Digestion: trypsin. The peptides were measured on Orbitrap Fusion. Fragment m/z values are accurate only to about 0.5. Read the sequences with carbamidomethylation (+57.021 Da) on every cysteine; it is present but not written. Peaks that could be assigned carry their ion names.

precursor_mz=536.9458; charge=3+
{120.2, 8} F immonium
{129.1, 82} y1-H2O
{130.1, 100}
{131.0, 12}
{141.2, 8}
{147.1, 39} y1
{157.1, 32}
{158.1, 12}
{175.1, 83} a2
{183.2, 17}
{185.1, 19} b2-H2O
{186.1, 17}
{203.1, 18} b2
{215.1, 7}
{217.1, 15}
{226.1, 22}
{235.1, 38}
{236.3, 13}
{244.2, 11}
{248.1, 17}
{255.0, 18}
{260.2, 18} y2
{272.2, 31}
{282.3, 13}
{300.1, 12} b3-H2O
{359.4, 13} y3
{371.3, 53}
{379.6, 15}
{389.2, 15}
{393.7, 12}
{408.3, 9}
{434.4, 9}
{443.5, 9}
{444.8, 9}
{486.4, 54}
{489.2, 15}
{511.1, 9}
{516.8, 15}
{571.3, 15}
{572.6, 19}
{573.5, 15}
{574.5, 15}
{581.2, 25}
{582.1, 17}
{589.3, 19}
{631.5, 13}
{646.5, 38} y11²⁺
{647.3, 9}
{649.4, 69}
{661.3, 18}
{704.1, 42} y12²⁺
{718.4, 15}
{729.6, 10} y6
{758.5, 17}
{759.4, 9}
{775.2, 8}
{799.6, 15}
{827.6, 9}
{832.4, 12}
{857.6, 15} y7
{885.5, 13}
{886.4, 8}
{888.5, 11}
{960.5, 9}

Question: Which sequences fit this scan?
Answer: TTDFGDDKDRVVIK
Reliability: very strong, 99%

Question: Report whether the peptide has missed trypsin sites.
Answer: The peptide has 2, after K8 and R10.

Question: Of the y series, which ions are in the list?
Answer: y1, y2, y3, y6, y7, y11 and y12.